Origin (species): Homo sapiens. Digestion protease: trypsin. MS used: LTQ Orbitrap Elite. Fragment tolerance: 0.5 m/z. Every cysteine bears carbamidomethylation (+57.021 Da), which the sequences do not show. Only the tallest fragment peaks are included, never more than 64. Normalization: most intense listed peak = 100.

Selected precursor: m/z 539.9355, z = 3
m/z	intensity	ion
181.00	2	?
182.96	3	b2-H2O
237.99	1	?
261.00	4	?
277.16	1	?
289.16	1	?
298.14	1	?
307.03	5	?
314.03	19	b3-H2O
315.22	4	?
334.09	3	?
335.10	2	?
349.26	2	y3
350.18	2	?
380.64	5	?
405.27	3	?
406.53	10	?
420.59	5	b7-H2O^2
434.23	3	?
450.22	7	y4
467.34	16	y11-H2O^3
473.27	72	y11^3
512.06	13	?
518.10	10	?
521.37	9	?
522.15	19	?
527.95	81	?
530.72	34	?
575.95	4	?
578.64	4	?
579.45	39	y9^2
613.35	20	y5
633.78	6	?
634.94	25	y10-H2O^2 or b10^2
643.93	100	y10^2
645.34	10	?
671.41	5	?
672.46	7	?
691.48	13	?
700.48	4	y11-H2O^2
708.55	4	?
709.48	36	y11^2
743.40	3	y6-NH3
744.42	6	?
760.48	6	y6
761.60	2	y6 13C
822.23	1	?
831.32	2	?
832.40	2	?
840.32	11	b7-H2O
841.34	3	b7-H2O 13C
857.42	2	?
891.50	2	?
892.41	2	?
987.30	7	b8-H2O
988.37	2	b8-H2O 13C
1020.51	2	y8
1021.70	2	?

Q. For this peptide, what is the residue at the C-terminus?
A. The residue is lysine (K).

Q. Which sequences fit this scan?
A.
1. EAMEHPYFYTVVK[Label:2H(4)] (0.99)

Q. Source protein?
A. Casein kinase II subunit alpha (CSNK2A1, P68400), residues 317 to 329; it is shared, with other genes numbering 1.